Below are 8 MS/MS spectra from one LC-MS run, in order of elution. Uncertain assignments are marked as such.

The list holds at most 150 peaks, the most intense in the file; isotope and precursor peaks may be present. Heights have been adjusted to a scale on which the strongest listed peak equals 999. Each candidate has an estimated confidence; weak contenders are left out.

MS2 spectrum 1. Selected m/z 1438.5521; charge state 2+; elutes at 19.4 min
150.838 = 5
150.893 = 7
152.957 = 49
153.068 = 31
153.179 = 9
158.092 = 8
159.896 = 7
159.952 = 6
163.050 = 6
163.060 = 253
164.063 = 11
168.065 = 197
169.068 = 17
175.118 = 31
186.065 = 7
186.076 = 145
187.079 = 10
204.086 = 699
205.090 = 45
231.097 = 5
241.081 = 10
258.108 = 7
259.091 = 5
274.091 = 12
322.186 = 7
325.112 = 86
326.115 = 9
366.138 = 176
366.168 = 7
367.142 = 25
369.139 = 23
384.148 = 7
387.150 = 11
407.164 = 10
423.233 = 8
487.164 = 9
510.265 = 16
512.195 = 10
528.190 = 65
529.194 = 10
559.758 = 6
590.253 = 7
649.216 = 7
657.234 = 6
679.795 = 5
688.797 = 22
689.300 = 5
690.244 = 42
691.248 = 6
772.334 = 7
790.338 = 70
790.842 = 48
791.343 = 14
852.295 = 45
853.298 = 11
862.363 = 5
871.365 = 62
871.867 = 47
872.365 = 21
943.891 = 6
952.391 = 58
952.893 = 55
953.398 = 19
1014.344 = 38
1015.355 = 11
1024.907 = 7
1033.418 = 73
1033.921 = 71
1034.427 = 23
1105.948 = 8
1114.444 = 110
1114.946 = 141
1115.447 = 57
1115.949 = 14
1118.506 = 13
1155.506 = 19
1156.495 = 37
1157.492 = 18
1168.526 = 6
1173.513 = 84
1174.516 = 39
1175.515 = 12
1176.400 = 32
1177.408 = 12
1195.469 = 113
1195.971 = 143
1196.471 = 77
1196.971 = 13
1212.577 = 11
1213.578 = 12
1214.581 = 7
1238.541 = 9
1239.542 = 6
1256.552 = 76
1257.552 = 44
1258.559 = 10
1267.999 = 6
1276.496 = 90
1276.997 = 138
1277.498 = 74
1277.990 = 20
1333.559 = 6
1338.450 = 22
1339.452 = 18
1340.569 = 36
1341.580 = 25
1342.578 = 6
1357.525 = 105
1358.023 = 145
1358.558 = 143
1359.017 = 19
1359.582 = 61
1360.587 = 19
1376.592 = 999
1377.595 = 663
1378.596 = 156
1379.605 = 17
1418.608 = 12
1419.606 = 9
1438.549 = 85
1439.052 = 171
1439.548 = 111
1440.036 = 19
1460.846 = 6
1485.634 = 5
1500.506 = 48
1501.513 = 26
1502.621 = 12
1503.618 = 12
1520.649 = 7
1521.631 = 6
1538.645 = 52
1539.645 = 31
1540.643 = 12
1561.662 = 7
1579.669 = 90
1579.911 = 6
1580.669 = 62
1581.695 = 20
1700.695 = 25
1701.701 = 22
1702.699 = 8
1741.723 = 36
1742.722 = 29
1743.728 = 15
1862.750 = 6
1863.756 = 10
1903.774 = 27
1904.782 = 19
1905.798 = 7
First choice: EEQYN[Glycan:HexNAc2Hex8]STFR - probable
Modifications: an N-glycan of composition HexNAc2Hex8 on N5
Chemical formula: C114H178N16O69
Calculated monoisotopic mass: 2875.0912 Da
Precursor mass error: -0.5 ppm
Explained intensity: 60%
Bond coverage: 3 of 8
Observed mass: 2875.090 Da
Fragment annotation:
- Y1, 1376.59
- HexNAc, 204.09
- Y1 iso1, 1377.60
- HexNAc-2H2O, 168.07
- HexHexNAc, 366.14
- precursor++ iso1, 1439.05
- Y1 iso2, 1378.60
- HexNAc-H2O, 186.08
- precursor++ iso2, 1439.55
- Y2, 1579.67
- precursor++, 1438.55
- Y0, 1173.51
- Y5++, 1033.42
- Y5++ iso1, 1033.92
- Y2++, 790.34
- Hex2HexNAc, 528.19
- Y2 iso1, 1580.67
- Y3++, 871.37
- Y4++, 952.39
- Y4++ iso1, 952.89
- Y2++ iso1, 790.84
- Y3++ iso1, 871.87
- HexNAc iso1, 205.09
- Y0 iso1, 1174.52
- Y3, 1741.72
- y1, 175.12
- Y3 iso1, 1742.72
- Y4, 1903.77
- HexHexNAc iso1, 367.14
- Y5++ iso2, 1034.43
- b3-H2O, 369.14
- Y1++, 688.80
- Y3++ iso2, 872.37
- Y4++ iso2, 953.40
- Y4 iso1, 1904.78
- HexNAc-2H2O iso1, 169.07
- Y1 iso3, 1379.61
- y4, 510.27
- Y3 iso2, 1743.73
- Y2++ iso2, 791.34
- Y0 iso2, 1175.52
- b3, 387.15
- HexNAc-H2O iso1, 187.08
- Hex2HexNAc iso1, 529.19
- Y4 iso2, 1905.80
- int EQ, 258.11
- Y1++ iso1, 689.30

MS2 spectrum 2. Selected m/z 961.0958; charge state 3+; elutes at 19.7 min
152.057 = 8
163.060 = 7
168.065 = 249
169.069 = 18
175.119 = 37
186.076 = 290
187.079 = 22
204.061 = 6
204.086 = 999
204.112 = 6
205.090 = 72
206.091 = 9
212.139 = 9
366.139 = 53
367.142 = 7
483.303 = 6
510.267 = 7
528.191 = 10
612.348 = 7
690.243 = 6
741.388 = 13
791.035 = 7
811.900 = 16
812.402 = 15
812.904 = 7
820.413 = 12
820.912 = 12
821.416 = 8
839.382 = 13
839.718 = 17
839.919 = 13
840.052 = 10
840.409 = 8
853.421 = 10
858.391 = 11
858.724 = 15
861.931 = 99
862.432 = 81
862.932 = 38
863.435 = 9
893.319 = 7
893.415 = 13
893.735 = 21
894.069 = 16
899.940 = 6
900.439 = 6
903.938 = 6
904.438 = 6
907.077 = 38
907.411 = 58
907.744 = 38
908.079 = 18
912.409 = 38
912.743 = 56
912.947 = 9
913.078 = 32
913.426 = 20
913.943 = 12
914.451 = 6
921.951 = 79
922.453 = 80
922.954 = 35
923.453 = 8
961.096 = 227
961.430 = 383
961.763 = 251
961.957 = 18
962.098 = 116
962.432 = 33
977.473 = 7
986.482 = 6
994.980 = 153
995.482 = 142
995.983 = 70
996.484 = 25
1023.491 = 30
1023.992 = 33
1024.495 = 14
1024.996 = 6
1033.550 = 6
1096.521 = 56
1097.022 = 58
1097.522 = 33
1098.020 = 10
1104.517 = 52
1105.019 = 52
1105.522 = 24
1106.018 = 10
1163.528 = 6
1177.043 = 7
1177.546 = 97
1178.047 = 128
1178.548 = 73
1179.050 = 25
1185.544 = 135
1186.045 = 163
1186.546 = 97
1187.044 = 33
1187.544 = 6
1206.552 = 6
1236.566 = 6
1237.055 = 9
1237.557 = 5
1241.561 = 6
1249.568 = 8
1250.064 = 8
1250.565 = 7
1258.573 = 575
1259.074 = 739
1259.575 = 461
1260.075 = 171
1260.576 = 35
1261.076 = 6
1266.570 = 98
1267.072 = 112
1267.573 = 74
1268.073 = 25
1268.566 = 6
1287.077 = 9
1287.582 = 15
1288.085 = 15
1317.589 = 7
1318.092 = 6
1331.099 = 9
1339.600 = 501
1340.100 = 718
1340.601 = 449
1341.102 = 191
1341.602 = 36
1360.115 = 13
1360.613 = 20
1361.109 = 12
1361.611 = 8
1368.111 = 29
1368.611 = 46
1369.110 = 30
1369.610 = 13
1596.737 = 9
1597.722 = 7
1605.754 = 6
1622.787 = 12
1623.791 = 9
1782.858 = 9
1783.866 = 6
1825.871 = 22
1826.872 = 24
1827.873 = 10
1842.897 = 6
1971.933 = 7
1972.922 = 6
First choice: no reliable match
Observed mass: 2880.266 Da

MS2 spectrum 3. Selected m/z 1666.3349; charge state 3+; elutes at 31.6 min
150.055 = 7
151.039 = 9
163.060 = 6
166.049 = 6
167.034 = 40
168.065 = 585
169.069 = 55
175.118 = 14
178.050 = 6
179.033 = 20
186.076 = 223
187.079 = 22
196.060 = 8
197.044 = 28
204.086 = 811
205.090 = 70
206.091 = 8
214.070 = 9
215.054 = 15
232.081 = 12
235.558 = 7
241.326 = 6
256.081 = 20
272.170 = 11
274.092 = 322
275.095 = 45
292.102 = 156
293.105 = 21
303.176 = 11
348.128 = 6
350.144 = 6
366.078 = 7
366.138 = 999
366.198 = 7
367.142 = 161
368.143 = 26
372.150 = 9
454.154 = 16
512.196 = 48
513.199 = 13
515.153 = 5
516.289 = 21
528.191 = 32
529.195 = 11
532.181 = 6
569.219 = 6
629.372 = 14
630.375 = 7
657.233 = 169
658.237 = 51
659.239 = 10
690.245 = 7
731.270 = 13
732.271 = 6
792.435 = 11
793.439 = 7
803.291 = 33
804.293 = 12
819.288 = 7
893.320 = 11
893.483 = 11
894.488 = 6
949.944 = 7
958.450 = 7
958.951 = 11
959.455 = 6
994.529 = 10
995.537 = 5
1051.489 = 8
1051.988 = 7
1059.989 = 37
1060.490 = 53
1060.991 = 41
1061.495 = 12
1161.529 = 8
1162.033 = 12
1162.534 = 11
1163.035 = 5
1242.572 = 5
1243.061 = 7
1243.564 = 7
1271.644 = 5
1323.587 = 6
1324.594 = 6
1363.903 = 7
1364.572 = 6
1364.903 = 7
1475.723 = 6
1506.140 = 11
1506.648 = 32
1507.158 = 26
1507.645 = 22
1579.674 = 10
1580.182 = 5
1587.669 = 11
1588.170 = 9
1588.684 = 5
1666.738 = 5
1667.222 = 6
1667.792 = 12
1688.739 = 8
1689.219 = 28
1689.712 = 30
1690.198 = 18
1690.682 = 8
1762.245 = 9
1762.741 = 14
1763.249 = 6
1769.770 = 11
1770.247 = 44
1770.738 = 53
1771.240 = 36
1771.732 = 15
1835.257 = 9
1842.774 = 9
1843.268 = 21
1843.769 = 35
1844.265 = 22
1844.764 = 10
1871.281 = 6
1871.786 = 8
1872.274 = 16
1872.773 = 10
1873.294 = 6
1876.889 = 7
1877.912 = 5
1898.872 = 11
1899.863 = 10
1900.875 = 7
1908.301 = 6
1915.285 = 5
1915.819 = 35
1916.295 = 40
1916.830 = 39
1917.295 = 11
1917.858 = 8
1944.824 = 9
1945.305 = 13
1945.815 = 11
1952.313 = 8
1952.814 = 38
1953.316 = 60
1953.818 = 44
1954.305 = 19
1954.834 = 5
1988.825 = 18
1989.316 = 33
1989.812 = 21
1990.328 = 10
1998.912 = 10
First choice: no confident match
Observed mass: 4995.983 Da

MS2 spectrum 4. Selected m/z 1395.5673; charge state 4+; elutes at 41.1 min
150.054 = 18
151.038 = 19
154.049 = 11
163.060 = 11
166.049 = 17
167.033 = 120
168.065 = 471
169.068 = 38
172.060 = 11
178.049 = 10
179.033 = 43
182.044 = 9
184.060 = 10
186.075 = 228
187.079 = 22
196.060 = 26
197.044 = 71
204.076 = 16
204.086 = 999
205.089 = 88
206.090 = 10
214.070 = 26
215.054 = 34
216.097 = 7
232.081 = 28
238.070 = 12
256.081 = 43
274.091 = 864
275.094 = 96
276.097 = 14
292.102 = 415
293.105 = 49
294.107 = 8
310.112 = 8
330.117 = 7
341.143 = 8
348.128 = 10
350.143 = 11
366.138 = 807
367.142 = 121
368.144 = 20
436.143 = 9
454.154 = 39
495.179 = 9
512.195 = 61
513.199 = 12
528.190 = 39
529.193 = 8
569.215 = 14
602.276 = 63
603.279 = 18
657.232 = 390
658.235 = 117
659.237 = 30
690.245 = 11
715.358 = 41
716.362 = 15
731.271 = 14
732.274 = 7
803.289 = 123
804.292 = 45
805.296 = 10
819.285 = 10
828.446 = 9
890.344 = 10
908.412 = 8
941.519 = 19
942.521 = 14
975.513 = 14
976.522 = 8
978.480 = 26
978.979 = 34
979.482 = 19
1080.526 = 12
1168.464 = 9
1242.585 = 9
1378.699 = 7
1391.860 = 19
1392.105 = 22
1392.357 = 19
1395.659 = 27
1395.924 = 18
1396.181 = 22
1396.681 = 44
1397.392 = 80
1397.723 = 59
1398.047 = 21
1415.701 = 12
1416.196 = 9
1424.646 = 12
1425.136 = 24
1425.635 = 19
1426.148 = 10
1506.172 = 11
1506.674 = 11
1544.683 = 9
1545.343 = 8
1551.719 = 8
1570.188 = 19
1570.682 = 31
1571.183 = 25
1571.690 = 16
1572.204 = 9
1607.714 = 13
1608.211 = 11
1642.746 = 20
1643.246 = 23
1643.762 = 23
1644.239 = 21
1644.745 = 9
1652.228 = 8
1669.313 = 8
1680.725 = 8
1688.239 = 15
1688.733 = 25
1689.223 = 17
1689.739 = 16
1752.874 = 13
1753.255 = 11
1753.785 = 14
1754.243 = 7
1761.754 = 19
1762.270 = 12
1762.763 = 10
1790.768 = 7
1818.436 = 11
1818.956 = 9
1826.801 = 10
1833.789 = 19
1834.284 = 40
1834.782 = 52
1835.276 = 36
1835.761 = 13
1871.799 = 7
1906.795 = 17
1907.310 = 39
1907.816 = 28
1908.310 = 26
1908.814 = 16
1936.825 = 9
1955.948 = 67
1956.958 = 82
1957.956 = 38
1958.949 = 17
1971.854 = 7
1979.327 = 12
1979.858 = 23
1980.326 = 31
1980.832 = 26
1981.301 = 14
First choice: YTGN[Glycan:HexNAc6Hex8Fuc1NeuAc4]ASALFILPDQDK via the M+1 peak - probable
Modifications: an N-glycan of composition HexNAc6Hex8Fuc1NeuAc4 on N4
Chemical formula: C225H357N29O132
Calculated monoisotopic mass: 5577.2114 Da
Explained intensity: 70%
Bond coverage: 3 of 15
Observed mass: 5578.240 Da (M+1 peak)
Fragment annotation:
- HexNAc, 204.09
- NeuAc-H2O, 274.09
- HexHexNAc, 366.14
- HexNAc-2H2O, 168.07
- NeuAc, 292.10
- HexHexNAcNeuAc, 657.23
- HexNAc-H2O, 186.08
- HexHexNAc iso1, 367.14
- HexHexNAcNeuAc iso1, 658.24
- NeuAc-H2O iso1, 275.09
- HexNAc iso1, 205.09
- Y1 iso1, 1956.96
- Y1, 1955.95
- y5, 602.28
- HexHexNAcFuc, 512.20
- NeuAc iso1, 293.11
- y6, 715.36
- Hex2HexNAc, 528.19
- Y1 iso2, 1957.96
- HexNAc-2H2O iso1, 169.07
- Y1++ iso1, 978.98
- HexHexNAcNeuAc iso2, 659.24
- Y1++, 978.48
- HexNAc-H2O iso1, 187.08
- HexHexNAc iso2, 368.14
- Y1++ iso2, 979.48
- y5 iso1, 603.28
- Y1 iso3, 1958.95
- y6 iso1, 716.36
- y8, 975.51
- NeuAc-H2O iso2, 276.10
- Y0, 1752.87
- HexHexNAcFuc iso1, 513.20
- HexNAc iso2, 206.09
- Hex2HexNAc iso1, 529.19
- y8 iso1, 976.52
- NeuAc iso2, 294.11
- int PDQ, 341.14

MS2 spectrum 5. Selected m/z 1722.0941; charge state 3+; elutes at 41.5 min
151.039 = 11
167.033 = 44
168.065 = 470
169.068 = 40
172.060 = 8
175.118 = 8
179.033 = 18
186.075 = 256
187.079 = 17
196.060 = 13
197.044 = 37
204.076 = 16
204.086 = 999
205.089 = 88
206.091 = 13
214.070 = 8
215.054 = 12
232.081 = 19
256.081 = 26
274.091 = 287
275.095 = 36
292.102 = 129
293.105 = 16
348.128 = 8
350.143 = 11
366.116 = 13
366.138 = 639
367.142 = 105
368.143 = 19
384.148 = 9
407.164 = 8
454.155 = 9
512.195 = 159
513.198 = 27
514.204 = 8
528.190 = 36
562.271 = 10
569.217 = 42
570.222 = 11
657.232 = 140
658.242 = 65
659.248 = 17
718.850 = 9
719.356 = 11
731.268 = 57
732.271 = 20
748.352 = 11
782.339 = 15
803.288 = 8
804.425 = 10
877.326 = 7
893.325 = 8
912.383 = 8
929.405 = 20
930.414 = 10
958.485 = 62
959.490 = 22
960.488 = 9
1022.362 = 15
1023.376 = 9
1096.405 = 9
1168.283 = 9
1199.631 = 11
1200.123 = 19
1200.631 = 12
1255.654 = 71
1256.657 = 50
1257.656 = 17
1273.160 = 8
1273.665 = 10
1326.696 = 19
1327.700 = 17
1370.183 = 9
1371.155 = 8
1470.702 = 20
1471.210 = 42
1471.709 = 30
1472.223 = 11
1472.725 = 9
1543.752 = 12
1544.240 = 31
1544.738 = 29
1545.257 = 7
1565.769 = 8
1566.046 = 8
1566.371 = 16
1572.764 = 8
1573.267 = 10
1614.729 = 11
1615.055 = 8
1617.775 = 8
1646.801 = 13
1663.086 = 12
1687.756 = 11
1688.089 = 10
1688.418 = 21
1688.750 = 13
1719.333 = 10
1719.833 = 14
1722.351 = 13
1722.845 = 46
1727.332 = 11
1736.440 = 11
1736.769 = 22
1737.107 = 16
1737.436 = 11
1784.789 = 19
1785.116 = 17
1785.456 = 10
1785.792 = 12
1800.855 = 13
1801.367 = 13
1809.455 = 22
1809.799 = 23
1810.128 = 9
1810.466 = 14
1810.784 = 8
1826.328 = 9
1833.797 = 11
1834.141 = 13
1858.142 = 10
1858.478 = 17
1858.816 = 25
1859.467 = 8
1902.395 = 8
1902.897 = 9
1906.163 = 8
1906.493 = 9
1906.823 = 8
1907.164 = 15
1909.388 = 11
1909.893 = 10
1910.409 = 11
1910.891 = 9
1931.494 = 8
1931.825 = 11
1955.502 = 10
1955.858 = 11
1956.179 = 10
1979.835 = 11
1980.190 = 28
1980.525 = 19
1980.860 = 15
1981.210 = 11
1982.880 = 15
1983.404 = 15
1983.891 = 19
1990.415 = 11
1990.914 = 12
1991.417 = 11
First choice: NPNNDQVFPNGTLAPSIPIWGGSWR, glycosylated (about 2426 Da of glycan, composition uncertain), taking the precursor as the M+1 isotope peak - probable
Observed mass: 5163.260 Da
Fragment annotation:
- HexNAc, 204.09
- HexHexNAc, 366.14
- HexNAc-2H2O, 168.07
- HexNAc-H2O, 186.08
- HexHexNAcFuc, 512.20
- HexHexNAc iso1, 367.14
- HexNAc iso1, 205.09
- y11, 1255.65
- y8, 958.49
- y11 iso1, 1256.66
- Y1++ iso1, 1471.21
- HexNAc-2H2O iso1, 169.07
- Hex2HexNAc, 528.19
- Y1+Fuc++ iso1, 1544.24
- Y1++ iso2, 1471.71
- Y1+Fuc++ iso2, 1544.74
- HexHexNAcFuc iso1, 513.20
- y8 iso1, 959.49
- b8, 929.41
- Y1++, 1470.70
- y12, 1326.70
- HexHexNAc iso2, 368.14
- y11 iso2, 1257.66
- HexNAc-H2O iso1, 187.08
- y12 iso1, 1327.70
- b7, 782.34
- HexNAc iso2, 206.09
- Y1+Fuc++, 1543.75
- y6, 748.35
- Y1++ iso3, 1472.22
- y5, 562.27
- b8 iso1, 930.41
- y8 iso2, 960.49
- HexHexNAcFuc iso2, 514.20

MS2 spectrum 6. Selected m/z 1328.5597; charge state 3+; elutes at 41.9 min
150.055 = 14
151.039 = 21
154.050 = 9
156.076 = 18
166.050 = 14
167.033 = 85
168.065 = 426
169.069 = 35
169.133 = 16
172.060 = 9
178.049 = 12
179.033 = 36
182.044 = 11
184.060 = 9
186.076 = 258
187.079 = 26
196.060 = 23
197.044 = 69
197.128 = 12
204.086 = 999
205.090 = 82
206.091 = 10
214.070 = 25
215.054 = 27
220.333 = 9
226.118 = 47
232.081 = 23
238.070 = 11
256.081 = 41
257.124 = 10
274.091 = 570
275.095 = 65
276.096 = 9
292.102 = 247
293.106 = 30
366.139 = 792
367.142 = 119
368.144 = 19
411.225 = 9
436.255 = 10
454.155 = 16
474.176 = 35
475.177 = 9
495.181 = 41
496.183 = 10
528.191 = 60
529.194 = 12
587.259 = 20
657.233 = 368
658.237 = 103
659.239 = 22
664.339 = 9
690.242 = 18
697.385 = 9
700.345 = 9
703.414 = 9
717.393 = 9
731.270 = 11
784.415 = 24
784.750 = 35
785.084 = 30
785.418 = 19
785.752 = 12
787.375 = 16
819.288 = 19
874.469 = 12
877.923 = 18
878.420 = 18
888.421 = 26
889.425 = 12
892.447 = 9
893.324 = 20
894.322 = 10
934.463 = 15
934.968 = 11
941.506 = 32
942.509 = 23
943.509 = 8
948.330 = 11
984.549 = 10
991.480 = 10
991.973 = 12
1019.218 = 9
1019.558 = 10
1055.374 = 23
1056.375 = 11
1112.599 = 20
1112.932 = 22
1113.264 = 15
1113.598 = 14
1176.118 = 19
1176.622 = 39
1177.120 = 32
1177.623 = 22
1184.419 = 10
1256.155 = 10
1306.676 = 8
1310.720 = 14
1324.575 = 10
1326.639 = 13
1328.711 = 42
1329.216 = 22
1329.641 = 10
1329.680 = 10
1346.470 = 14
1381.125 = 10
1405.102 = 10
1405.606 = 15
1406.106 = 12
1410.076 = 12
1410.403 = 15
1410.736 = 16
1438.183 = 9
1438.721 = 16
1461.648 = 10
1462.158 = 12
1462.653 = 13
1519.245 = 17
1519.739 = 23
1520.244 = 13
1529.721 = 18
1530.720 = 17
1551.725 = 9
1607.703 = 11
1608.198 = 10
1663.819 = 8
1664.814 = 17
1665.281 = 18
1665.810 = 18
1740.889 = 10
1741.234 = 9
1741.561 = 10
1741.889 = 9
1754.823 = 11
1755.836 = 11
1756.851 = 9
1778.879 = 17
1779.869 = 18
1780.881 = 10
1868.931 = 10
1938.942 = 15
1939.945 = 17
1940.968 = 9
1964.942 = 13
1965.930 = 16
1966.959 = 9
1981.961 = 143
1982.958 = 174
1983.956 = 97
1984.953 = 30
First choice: not identified
Observed mass: 3982.657 Da

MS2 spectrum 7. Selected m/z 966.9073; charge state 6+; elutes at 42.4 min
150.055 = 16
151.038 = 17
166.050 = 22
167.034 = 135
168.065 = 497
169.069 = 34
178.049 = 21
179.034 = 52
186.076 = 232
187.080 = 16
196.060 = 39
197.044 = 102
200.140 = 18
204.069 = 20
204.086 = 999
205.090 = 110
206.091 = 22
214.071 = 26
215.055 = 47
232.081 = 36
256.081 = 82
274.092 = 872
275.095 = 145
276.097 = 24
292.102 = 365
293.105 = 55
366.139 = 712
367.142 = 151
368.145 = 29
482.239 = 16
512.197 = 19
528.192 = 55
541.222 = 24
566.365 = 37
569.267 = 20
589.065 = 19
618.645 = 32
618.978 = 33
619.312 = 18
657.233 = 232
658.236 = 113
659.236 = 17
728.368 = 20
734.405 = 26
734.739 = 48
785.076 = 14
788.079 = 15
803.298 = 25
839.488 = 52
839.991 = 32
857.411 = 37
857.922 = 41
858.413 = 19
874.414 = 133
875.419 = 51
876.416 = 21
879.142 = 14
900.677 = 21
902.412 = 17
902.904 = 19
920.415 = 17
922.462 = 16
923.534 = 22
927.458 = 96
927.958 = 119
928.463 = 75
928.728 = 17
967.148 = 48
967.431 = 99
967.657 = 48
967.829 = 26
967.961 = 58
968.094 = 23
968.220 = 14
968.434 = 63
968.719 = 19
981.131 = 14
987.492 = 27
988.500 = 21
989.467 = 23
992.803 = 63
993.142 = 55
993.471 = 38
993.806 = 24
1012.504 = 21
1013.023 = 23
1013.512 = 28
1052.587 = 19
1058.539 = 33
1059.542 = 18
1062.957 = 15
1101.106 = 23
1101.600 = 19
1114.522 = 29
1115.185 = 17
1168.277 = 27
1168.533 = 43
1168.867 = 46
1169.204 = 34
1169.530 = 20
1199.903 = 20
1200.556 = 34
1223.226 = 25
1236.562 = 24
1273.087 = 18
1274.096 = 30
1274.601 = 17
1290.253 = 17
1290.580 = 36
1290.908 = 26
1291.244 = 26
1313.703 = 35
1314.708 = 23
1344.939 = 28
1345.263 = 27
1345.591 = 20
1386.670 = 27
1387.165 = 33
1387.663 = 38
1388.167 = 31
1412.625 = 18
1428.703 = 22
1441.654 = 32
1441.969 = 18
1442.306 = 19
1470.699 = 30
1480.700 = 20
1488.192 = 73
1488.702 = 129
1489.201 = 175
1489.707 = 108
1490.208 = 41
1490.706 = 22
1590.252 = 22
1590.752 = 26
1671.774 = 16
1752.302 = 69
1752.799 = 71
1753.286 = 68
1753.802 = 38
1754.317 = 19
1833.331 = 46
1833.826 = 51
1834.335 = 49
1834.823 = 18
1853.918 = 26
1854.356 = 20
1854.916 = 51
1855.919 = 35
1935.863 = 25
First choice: NISDGFDGIPDNVDAALALPAHSYSGR with an N-glycan of about 3024 Da, composition not settled - probable
Observed mass: 5795.400 Da
Fragment annotation:
- HexNAc, 204.09
- NeuAc-H2O, 274.09
- HexHexNAc, 366.14
- HexNAc-2H2O, 168.07
- NeuAc, 292.10
- HexNAc-H2O, 186.08
- HexHexNAcNeuAc, 657.23
- Y1++ iso2, 1489.20
- HexHexNAc iso1, 367.14
- NeuAc-H2O iso1, 275.10
- y8, 874.41
- Y1++ iso1, 1488.70
- y18++ iso1, 927.96
- HexHexNAcNeuAc iso1, 658.24
- HexNAc iso1, 205.09
- Y1++ iso3, 1489.71
- y18++, 927.46
- y18++ iso2, 928.46
- Y1++, 1488.19
- Hex2HexNAc, 528.19
- NeuAc iso1, 293.11
- y18 iso1, 1854.92
- y8 iso1, 875.42
- Y0++ iso2, 1387.66
- y18 iso2, 1855.92
- y13, 1313.70
- HexNAc-2H2O iso1, 169.07
- y18+++ iso1, 618.98
- y10, 1058.54
- Y0++ iso1, 1387.17
- y18+++, 618.65
- Y0++ iso3, 1388.17
- HexHexNAc iso2, 368.15
- Y0++, 1386.67
- y9, 987.49
- y18, 1853.92
- int PDNVD, 541.22
- NeuAc-H2O iso2, 276.10
- y13 iso1, 1314.71
- y14, 1428.70
- HexNAc iso2, 206.09
- y9 iso1, 988.50
- y20++, 1012.50
- y8 iso2, 876.42
- y5, 569.27
- HexHexNAcFuc, 512.20
- y25++, 1273.09
- y18+++ iso2, 619.31
- y10 iso1, 1059.54
- a2, 200.14
- HexHexNAcNeuAc iso2, 659.24
- y4, 482.24
- HexNAc-H2O iso1, 187.08

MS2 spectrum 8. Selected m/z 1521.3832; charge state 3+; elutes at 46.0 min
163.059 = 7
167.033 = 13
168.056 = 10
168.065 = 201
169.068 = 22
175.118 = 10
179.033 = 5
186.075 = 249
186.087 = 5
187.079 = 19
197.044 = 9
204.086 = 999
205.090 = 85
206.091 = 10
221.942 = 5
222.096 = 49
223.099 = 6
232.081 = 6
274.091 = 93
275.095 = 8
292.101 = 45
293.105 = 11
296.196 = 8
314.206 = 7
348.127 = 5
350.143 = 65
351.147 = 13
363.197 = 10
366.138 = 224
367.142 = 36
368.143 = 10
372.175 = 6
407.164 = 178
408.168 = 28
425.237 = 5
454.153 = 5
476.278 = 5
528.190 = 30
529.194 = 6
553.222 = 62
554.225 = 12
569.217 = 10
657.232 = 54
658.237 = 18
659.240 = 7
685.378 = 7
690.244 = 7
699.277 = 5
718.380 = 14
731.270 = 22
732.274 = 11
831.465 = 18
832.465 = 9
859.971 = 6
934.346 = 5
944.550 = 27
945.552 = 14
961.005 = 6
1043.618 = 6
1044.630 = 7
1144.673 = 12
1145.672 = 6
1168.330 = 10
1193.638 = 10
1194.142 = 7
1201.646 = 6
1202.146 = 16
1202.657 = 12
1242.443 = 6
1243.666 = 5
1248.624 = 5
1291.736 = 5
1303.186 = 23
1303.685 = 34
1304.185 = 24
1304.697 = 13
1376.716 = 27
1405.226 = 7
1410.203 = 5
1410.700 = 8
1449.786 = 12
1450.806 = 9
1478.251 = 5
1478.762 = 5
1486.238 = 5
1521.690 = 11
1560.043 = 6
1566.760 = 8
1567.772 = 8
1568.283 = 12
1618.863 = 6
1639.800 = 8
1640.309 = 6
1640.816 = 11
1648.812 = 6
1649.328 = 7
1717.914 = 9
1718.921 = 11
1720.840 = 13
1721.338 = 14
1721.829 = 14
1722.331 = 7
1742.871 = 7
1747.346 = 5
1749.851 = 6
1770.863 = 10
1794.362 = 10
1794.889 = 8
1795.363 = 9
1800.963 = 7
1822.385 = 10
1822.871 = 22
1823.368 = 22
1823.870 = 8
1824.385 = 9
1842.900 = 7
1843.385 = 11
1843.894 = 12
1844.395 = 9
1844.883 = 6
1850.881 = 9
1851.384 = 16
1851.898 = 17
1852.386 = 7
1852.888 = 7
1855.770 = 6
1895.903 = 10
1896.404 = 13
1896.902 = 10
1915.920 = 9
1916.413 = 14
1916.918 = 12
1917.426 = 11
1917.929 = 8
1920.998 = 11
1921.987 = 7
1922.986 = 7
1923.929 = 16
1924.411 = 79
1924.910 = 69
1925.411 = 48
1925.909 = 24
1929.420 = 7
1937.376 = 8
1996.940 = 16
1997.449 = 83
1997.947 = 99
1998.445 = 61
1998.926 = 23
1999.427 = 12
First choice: unknown
Observed mass: 4561.128 Da

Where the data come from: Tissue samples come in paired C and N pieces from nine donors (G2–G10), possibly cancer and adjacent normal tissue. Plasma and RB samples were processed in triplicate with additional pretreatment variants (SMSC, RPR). Protein digestion was performed with trypsin. Peptides were fragmented with HCD.